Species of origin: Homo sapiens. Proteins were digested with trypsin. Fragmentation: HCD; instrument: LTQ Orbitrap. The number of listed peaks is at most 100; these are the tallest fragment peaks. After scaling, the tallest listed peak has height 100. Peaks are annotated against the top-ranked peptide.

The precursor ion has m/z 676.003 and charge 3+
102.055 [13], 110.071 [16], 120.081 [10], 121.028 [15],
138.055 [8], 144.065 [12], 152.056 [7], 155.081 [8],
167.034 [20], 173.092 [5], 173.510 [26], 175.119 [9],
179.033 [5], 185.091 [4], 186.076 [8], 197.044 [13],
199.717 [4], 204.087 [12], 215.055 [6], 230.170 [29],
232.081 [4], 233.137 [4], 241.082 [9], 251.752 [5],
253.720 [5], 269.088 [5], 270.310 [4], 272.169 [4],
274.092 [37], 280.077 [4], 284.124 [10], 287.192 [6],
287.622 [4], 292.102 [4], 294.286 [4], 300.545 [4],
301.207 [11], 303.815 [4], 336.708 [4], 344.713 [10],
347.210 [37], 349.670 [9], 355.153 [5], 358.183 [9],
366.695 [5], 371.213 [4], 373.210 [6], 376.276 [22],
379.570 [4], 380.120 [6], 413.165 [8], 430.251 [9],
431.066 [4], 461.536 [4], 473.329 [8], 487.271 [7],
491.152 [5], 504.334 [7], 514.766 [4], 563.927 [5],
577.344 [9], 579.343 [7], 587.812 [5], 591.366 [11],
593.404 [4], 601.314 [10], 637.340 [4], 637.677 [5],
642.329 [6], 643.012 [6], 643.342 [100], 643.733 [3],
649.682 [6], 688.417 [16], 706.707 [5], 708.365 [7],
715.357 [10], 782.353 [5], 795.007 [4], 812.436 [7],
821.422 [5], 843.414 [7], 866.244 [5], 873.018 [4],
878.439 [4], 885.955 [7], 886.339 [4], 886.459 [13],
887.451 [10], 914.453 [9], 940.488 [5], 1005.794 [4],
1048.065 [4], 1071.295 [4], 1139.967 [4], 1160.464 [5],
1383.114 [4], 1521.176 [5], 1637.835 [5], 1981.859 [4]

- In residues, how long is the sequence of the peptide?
  17 residues long.

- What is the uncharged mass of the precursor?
  2024.987 Da; that is (m/z − 1.00728) times 3.

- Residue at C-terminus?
  R (arginine).

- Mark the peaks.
  m/z 175.12: y1
m/z 272.17: y2
m/z 347.21: y6^2
m/z 287.19: b1
m/z 642.33: b4
m/z 812.44: b6
m/z 940.49: b8
m/z 579.34: y5-NH3
m/z 708.37: y14-H3PO4^2
m/z 821.42: y16-H3PO4^2
m/z 643.34: precursor-H3PO4^3
m/z 284.12: internal-GPE
m/z 491.15: internal-PES(+79.97)P
m/z 102.06: immonium E
m/z 230.17: cleaved tag

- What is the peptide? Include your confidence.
  1. (+229.16)-GPEELGAGPES(+79.97)PPRAPR (0.99)

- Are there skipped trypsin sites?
  1 (after R14).

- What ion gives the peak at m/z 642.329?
  The peak at m/z 642.329 is b4: the first 4 residues (GPEE), charge 1+.

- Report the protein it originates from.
  BEN domain-containing protein 5 (BEND5, Q7L4P6), residues 43 to 59.